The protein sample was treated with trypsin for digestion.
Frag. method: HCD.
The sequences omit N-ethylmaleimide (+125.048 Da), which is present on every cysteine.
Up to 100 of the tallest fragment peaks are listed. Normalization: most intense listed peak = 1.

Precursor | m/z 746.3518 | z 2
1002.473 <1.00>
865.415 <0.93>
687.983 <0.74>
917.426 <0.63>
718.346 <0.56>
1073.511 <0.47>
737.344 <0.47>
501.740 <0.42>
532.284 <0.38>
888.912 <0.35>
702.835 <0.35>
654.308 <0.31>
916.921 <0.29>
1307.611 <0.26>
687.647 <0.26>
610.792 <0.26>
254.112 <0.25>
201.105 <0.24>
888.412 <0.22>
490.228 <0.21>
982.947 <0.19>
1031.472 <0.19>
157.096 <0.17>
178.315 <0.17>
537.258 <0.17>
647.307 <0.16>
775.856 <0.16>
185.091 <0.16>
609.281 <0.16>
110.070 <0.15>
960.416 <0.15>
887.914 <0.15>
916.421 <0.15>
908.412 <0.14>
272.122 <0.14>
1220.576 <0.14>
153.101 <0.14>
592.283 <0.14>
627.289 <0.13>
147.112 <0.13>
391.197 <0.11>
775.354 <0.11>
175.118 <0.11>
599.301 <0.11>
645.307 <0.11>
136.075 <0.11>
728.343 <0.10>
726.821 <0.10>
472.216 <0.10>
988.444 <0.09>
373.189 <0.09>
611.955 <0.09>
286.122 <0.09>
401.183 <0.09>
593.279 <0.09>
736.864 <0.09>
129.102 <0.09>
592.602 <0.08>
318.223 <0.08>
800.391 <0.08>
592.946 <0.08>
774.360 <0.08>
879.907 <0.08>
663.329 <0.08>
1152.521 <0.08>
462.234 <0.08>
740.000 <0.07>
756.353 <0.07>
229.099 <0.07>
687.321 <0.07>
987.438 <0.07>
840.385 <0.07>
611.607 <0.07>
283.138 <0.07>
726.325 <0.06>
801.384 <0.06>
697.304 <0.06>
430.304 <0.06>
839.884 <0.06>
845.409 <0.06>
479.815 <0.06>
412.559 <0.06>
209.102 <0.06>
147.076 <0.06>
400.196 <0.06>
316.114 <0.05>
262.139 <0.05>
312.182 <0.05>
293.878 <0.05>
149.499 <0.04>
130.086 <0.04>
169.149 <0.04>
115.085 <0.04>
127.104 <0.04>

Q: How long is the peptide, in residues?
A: 14 amino acid residues.

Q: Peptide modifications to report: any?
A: The answer is no.

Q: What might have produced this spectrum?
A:
- SPSFAHFADAQSAR (confident, 99%)

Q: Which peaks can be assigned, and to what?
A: imm H at 110.070, a2 at 157.096, y1 at 175.118, b2 at 185.091, int(AH) at 209.102, b3-H2O at 254.112, b3 at 272.122, b4-H2O at 401.183, a5 at 462.234, b5-H2O at 472.216, b5 at 490.228, y9²⁺ at 501.740, y5 at 532.284, y10²⁺ at 537.258, b6-H2O at 609.281, y11²⁺ at 610.792, b6 at 627.289, y12-H2O²⁺ at 645.307, y6 at 647.307, y12²⁺ at 654.308, int(PSFAHF) at 687.321, y13²⁺ at 702.835, y7 at 718.346, precursor-H2O²⁺ at 737.344, b7 at 774.360, y8 at 865.415, b9 at 960.416, y9 at 1002.473, y10 at 1073.511, y11 at 1220.576, y12 at 1307.611